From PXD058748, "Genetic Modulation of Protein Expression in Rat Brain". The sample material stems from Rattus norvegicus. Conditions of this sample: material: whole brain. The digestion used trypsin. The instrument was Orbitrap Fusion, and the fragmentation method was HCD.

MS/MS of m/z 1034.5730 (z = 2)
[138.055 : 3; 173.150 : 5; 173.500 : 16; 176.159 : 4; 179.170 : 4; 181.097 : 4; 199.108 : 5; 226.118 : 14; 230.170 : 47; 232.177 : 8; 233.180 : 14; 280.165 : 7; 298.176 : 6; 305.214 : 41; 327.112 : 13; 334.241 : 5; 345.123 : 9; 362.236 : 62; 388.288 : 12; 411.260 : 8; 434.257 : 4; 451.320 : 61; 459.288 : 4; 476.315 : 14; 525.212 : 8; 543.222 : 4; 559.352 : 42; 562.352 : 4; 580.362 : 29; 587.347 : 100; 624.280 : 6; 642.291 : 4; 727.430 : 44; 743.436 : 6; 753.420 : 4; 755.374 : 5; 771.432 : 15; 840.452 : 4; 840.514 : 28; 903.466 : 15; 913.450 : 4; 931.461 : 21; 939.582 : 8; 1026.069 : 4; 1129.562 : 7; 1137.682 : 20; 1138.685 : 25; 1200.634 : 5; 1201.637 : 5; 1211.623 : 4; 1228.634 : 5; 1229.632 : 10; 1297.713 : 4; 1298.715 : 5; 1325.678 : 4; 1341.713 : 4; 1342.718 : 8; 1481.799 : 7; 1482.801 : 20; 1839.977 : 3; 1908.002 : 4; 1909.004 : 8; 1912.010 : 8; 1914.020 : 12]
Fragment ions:
- 181.097: internal PT-H2O
- 199.108: internal PT
- 226.118: internal PQ
- 280.165: internal PTV-H2O
- 298.176: internal PTV
- 305.214: intact tag
- 327.112: internal PSC[Carbamidomethyl]-H2O
- 334.241: a1
- 345.123: internal PSC[Carbamidomethyl]
- 362.236: b1
- 411.260: internal PTVL
- 451.320: y1
- 459.288: b2
- 543.222: internal PSC[Carbamidomethyl]PT
- 559.352: a3
- 562.352: y2-H2O
- 580.362: y2
- 587.347: b3
- 642.291: internal PSC[Carbamidomethyl]PTV
- 727.430: y3
- 743.436: a5
- 753.420: b5-H2O
- 771.432: b5
- 840.514: y4
- 903.466: a6
- 913.450: b6-H2O
- 931.461: b6
- 939.582: y5
- 1129.562: b8
- 1137.682: y7
- 1138.685: y7 M+1
- 1200.634: a9
- 1201.637: a9 M+1
- 1228.634: b9
- 1297.713: y8
- 1298.715: y8 M+1
- 1341.713: b10
- 1481.799: y10
Rank 1: [TMTpro]-GPQPSC[Carbamidomethyl]PTVLFEK[TMTpro] - confident
PTMs: a TMTpro tag on the N-terminus, carbamidomethylation on C6 and a TMTpro tag on K13
Molecular formula: C81[13C]14H152N18[15N]4O26S
Theoretical neutral mass: 2067.1320 Da
Cleavages seen: 10 of 12
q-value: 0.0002
Protein match: Microtubule-associated protein 1S (Map1s, P0C5W1)
Position in protein: 368-380
Observed mass: 2067.131 Da
Order not fixed by the main ion series: P4-S5, P7-T8